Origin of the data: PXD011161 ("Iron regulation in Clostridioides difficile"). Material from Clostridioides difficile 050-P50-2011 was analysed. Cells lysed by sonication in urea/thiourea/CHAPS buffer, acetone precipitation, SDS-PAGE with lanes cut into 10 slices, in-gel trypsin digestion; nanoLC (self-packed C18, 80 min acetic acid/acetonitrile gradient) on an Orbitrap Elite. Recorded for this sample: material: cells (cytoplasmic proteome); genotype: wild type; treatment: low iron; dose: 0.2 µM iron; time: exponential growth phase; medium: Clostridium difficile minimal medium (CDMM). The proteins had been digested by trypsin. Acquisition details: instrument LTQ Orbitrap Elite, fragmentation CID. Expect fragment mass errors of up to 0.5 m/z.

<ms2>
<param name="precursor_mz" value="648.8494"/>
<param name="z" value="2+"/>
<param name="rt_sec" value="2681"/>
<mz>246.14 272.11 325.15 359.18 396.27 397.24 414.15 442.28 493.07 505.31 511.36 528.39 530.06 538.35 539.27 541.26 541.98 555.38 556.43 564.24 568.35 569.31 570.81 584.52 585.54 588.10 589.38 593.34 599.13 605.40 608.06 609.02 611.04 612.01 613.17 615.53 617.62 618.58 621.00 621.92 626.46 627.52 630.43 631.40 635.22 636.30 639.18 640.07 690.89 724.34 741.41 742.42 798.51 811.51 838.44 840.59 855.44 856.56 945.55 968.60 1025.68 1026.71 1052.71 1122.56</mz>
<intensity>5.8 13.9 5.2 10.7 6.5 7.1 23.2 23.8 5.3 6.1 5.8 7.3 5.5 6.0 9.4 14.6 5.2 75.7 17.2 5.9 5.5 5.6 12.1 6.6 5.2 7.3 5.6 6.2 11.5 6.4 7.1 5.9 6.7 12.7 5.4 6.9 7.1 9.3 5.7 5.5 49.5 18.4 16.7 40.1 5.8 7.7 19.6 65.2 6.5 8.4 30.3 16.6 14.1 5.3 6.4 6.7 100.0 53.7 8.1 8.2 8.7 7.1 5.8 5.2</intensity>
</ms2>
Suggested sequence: VGDGINDAPVLAR
P(correct): 0.99
Next best: none
Modified residues: none
Chemical formula: C55H93N17O19
Mass error: +0.7 ppm
Neutral mass: 1295.684 Da
Peptide ends: one end was not made by the enzyme
Order taken from the database: V1-G2, P9-V10, A12-R13
What each peak is: y2 246.14, y3 359.18, y5 555.38, y6 626.46, y7 741.41, y8 855.44, y9 968.60, y10 1025.68, y11++ 570.81, b3 272.11, b5 442.28, y8-NH3 838.44, b6-NH3 539.27, a5 414.15, a6 528.39, a9 811.51, b8-H2O or y7-NH3 724.34, prec-H2O++ 640.07, y6 iso1 627.52, y8 iso1 856.56, y10 iso1 1026.71